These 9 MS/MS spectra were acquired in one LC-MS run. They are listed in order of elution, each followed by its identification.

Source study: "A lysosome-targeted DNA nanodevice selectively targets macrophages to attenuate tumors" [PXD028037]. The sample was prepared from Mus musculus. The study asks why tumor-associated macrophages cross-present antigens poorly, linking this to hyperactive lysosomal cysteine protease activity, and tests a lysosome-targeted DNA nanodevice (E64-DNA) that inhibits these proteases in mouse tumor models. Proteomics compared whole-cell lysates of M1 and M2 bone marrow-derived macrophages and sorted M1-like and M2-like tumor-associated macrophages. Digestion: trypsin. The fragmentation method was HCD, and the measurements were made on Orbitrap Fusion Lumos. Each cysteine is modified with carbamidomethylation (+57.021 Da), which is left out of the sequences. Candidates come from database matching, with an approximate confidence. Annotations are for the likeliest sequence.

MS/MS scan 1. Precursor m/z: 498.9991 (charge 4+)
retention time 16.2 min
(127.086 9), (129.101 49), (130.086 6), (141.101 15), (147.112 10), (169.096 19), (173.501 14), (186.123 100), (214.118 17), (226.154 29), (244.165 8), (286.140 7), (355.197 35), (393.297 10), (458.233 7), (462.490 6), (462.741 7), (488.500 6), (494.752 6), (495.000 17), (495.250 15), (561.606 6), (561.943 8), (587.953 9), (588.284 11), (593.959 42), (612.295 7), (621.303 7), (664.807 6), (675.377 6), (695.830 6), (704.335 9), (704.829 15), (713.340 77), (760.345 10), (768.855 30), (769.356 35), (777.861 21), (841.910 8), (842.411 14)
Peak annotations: a2 186.123 | y13(2+) 713.340 | y1-H2O 129.101 | y16(3+) 593.959 | y14-NH3(2+) 769.356 | internal-PKE 355.197 | y14-H2O(2+) 768.855 | internal-PK 226.154 | y14(2+) 777.861 | b2 214.118 | y13-NH3(2+) 704.829 | y15(2+) iso1 842.411 | y1 147.112 | y13-H2O(2+) 704.335 | y15(3+) iso1 561.943 | y15(2+) 841.910 | y11-H2O(2+) 612.295 | y11(2+) 621.303 | y15(3+) 561.606 | y6 675.377 | y12(2+) 664.807 | y1-NH3 130.086
Putative IDs:
- NVPKEPSEENGHQQGSKK (0.90)
Cleavages seen: 8 of 17

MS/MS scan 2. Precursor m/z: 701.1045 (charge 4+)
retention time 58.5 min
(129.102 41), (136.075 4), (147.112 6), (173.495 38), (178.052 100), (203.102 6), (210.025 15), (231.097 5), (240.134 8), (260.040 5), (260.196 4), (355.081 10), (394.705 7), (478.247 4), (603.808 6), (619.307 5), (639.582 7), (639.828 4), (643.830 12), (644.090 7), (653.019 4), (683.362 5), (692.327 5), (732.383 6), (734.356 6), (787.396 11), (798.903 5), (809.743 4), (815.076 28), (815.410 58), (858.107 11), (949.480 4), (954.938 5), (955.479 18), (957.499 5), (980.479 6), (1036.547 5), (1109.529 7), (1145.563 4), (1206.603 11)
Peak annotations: y21(3+) iso1 815.410 | y1-H2O 129.102 | y21(3+) 815.076 | y10 1206.603 | y9 1109.529 | a2 203.102 | b13(2+) 734.356 | y10(2+) 603.808 | y1 147.112 | y12(2+) 732.383 | b2 231.097 | y2 260.196 | immonium Y 136.075
Putative IDs:
- TEKPLSRPDAQDEKPSENQDLYLK (0.90)
Cleavages seen: 8 of 23

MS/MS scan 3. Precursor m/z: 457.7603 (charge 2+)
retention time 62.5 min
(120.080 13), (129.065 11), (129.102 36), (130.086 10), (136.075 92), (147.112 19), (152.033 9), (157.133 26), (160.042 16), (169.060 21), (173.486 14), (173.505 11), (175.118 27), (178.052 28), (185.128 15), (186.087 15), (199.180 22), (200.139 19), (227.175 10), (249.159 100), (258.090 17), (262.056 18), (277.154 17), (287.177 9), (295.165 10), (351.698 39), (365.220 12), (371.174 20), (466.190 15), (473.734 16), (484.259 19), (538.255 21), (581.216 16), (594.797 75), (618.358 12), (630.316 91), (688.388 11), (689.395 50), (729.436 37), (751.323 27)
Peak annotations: y6 729.436 | y1-H2O 129.102 | b2-NH3 169.060 | b5-H2O 538.255 | y1 147.112 | b2 186.087 | y6(2+) 365.220 | y1-NH3 130.086
Putative IDs:
- GQPCILVK (0.85)
Cleavages seen: 2 of 7

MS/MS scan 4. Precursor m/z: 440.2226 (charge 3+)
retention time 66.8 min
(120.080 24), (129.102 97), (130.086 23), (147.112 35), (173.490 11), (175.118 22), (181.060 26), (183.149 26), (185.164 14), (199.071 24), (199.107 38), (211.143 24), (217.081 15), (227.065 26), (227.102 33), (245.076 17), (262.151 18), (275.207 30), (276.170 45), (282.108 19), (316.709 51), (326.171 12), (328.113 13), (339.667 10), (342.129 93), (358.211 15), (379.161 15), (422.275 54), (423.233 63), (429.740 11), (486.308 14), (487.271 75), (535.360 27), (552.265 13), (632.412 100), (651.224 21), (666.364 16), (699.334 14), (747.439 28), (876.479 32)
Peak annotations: y5 632.412 | y1-H2O 129.102 | internal-PED 342.129 | y8(2+) 487.271 | y3 422.275 | y5(2+) 316.709 | internal-FK 276.170 | internal-TP 199.107 | y1 147.112 | internal-PE 227.102 | y7 876.479 | y2 275.207 | y6 747.439 | y4 535.360 | b2-H2O 227.065 | internal-PL-CO 183.149 | internal-PL 211.143 | immonium F 120.080 | y1-NH3 130.086 | b2 245.076 | a2 217.081 | internal-PLF 358.211 | internal-PEDPLF 699.334 | internal-PLFK 486.308 | internal-PEDPL 552.265 | b3-H2O 328.113 | internal-DPL 326.171 | y7-H2O(2+) 429.740
Putative IDs:
- EDTPEDPLFKK (0.99)
Cleavages seen: 9 of 10

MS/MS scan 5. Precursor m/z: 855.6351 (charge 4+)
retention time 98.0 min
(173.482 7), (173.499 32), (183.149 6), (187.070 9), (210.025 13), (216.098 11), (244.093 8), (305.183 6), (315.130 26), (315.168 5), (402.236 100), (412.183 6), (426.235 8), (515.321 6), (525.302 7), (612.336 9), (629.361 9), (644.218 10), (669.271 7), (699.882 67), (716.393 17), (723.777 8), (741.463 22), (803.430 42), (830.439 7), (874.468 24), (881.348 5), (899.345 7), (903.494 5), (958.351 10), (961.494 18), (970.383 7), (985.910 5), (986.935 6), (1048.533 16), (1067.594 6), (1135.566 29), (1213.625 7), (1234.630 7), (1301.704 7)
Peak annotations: y4 402.236 | y8 803.430 | y12 1135.566 | b3 315.130 | y9 874.468 | y10 961.494 | y7 716.393 | y11 1048.533 | internal-QS 216.098 | b8 958.351 | internal-PPCCE 644.218 | b2 187.070 | y6 629.361 | y6-NH3 612.336 | internal-QSPI 426.235 | internal-DQ 244.093 | y17(2+) 830.439 | b6 669.271 | y13 1234.630 | internal-PISQV 525.302 | b4 412.183 | y5 515.321 | y3 305.183 | internal-SQV 315.168
Putative IDs:
- ADQPPCCEGPTATCQSPISQVSSSASSNIPSAK (0.99)
Cleavages seen: 17 of 32

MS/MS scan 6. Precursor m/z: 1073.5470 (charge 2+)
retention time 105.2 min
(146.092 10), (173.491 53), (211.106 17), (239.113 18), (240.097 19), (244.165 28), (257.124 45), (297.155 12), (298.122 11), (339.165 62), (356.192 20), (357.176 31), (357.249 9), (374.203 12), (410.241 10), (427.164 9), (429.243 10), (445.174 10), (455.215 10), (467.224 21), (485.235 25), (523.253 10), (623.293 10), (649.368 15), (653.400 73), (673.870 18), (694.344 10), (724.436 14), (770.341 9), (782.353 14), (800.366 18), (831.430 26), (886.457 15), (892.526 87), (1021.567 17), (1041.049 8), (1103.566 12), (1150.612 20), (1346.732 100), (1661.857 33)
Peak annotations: y13 1346.732 | y9 892.526 | y6 653.400 | b3-H2O 339.165 | internal-QQ 257.124 | y16 1661.857 | b3 357.176 | y2 244.165 | y16(2+) 831.430 | b4 485.235 | b4-H2O 467.224 | y11 1150.612 | internal-VQQ 356.192 | y13(2+) 673.870 | b7 800.366 | b2-H2O 211.106 | y10 1021.567 | y17-H2O(2+) 886.457 | y7 724.436 | b7-H2O 782.353 | internal-PAQ 297.155 | internal-PAQL 410.241 | internal-PVEE 455.215 | y3 357.249
Putative IDs:
- EVQQPSMPVEEPAAPAQLPK (0.99)
Cleavages seen: 10 of 19

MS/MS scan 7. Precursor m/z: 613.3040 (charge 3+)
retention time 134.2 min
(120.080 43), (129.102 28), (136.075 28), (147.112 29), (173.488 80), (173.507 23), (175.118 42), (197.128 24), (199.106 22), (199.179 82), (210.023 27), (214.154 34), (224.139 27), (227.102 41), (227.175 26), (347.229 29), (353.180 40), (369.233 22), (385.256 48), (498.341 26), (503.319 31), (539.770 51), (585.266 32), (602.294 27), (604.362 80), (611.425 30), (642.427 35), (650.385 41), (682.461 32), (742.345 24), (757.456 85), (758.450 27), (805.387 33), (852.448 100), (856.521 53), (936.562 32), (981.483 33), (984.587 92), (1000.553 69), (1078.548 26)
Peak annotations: y8 852.448 | y10(2+) 539.770 | immonium F 120.080 | y6 650.385 | y9 981.483 | b6-NH3 585.266 | y5 503.319 | y1 147.112 | y3 347.229 | y1-H2O 129.102 | b6 602.294 | y10 1078.548 | b8-H2O 742.345
Putative IDs:
- GPSFNVASPESDFGVSLK (0.90)
Cleavages seen: 8 of 17
Likely co-fragmented peptide: LIGNM(+15.99)ALLPLR, charge 2, m/z 613.87; its peaks: y1 175.118 | b2 227.175 | y3 385.256 | y4 498.341 | y5 611.425 | y6 682.461 | y9 1000.553

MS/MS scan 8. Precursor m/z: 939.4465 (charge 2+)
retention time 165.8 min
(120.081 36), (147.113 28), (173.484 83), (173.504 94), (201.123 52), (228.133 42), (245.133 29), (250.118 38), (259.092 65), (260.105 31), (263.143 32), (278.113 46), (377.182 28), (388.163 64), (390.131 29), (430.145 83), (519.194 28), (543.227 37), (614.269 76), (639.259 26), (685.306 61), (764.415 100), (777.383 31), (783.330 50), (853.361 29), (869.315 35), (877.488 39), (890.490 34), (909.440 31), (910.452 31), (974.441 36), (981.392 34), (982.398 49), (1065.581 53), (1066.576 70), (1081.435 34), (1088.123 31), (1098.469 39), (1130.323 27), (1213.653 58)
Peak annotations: y8 764.415 | y11 iso1 1066.576 | y11 1065.581 | y9 877.488 | immonium F 120.081 | b3 390.131 | y1 147.113
Putative IDs:
- EMEEFFSTLGSLTTGTK (0.90)
Cleavages seen: 5 of 16

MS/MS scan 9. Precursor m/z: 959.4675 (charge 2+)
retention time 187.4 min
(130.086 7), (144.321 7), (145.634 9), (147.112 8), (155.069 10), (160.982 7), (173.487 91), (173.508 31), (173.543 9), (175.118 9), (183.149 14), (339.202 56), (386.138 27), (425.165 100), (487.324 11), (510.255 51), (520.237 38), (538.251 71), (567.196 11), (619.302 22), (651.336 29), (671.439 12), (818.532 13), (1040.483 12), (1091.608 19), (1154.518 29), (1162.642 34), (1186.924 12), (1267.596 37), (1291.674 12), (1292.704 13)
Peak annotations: b4 425.165 | b5 538.251 | a5 510.255 | y4 520.237 | y10 1267.596 | y9 1154.518 | b6 651.336 | y5 619.302 | y1 175.118
Putative IDs:
- (-17.03)-QPTDIILDCFLVTEDR (0.90)
Cleavages seen: 7 of 15